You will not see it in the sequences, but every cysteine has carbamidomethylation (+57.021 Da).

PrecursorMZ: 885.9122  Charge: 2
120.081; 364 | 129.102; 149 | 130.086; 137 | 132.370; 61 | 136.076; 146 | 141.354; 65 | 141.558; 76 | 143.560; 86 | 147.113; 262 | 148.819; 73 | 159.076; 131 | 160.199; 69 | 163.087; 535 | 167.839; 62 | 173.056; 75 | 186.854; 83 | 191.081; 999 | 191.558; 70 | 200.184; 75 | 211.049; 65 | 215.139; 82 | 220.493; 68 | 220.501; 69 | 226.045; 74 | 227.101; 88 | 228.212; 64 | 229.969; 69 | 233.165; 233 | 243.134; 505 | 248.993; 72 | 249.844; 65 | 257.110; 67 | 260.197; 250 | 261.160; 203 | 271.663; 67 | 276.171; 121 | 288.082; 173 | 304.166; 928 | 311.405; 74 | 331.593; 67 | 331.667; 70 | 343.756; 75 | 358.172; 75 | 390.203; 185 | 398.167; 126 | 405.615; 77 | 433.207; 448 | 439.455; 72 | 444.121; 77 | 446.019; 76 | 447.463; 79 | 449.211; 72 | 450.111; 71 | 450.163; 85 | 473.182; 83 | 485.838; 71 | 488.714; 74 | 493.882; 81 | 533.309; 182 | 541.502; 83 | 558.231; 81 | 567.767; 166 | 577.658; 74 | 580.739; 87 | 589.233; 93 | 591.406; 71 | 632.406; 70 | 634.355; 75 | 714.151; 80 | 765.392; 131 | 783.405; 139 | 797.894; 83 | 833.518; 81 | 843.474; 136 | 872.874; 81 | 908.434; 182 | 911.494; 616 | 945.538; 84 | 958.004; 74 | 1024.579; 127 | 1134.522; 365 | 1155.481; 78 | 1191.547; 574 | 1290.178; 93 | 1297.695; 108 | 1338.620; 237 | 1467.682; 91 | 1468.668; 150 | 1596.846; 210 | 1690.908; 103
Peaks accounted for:
ion	m/z
y1 +K	147.113
y2 +I	260.197
y4 +SW	533.309
y5 +T	634.355
y7 +NC	908.434
y9 +PE	1134.522
y9++	567.767
y10 +G	1191.547
y11 +F	1338.620
b1 +(carb)-F	191.081
b2 +L	304.166
b3 +E	433.207
y1-H2O	129.102
y1-NH3	130.086
a1	163.087
a2	276.171
LE-CO internal	215.139
PE internal	227.101
LE internal	243.134
LEF internal	390.203
GPEN internal	398.167
immonium F	120.081
Top candidate: (carb)-FLEFGPENCTSWIK
Confidence in the match: 99%
Mods: carbamylation on the N-terminus | Explained intensity: 51% | Cleavages seen: 10 of 13 | Protein match: Crooked neck-like protein 1 (CRNKL1, Q9BZJ0) | Taxon: Homo sapiens | Precursor neutral mass: 1769.810 Da

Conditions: Taxon: Homo sapiens. Sample conditions: clinical group: histologically normal; time: adult; material: CD4+ T cells; extract: basic reversed-phase peptide fractionation; method: basic reversed-phase fractionation, LTQ Orbitrap Elite; fraction: 14. Protease used: trypsin. Fragmentation by HCD.